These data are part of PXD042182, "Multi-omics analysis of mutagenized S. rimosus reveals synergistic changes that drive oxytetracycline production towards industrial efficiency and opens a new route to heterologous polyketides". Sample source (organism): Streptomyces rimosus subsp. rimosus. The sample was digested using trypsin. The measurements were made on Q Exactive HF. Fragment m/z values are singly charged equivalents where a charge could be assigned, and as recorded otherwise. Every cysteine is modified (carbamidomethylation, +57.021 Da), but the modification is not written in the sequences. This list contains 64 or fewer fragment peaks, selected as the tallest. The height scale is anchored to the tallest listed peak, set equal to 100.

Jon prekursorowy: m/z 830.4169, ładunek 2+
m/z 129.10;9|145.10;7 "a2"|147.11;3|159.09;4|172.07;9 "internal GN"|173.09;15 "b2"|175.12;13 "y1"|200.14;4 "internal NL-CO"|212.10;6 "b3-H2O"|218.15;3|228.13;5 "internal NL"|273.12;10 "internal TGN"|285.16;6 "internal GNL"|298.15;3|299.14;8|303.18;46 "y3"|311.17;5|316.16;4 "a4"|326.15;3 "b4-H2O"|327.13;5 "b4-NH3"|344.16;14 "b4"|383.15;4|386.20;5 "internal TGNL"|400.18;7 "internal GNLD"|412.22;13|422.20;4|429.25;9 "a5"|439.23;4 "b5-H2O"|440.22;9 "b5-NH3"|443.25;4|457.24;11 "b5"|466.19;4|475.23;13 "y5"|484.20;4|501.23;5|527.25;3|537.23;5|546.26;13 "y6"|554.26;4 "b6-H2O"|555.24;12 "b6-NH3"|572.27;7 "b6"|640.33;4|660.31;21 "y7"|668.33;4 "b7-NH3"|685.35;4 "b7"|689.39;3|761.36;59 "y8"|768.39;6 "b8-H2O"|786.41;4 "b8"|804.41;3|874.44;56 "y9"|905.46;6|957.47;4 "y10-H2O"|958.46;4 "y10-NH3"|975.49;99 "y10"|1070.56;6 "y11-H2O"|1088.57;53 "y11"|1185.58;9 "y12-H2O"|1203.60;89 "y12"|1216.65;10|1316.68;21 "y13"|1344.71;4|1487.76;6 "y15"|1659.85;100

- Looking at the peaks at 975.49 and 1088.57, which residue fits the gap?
  Gap: 113.08 | Match: leucine or isoleucine (L/I) | Residue mass: 113.08

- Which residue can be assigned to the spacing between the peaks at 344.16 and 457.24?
  gap=113.08; residue=leucine or isoleucine (L/I); residue mass=113.08

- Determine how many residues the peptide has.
  Its length is 17 residues.

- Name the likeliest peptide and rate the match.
  * ATGNLDLTLTNAGDGAR, probability 99%

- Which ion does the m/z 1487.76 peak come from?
  The signal at m/z 1487.76 corresponds to y15, namely the last 15 residues (GNLDLTLTNAGDGAR), charge 1+.